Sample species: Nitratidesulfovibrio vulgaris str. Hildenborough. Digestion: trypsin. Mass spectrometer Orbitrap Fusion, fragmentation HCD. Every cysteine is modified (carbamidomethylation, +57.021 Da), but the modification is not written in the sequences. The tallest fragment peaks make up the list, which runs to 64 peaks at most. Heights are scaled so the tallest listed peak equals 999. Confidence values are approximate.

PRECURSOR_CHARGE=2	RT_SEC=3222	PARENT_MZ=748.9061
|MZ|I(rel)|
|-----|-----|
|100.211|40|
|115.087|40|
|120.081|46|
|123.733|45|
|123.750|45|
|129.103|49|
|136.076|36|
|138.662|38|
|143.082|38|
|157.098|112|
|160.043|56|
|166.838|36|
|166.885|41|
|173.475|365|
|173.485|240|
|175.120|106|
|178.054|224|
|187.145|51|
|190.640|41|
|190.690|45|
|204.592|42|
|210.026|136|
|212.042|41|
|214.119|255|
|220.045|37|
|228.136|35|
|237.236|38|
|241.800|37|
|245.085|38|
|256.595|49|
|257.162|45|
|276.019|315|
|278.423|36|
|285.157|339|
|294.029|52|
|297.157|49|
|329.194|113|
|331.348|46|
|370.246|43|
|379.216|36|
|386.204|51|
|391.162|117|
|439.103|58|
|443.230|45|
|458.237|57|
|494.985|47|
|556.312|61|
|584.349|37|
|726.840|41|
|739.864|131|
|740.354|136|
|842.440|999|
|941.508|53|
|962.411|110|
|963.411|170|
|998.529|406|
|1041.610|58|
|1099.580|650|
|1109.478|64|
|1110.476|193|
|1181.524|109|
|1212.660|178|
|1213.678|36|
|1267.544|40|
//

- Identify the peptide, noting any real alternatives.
  AAAAITGVPAEEALGR (almost certain, 99%)

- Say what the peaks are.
  115.09 is a2; 129.10 is int(GV-CO); 143.08 is b2; 157.10 is int(GV); 175.12 is y1; 214.12 is b3; 257.16 is a4; 285.16 is b4; 556.31 is b7; 842.44 is y8; 941.51 is y9; 998.53 is y10; 1099.58 is y11; 1212.66 is y12

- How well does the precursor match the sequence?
  The theoretical m/z is 748.9070, which gives an error of -1.2 ppm.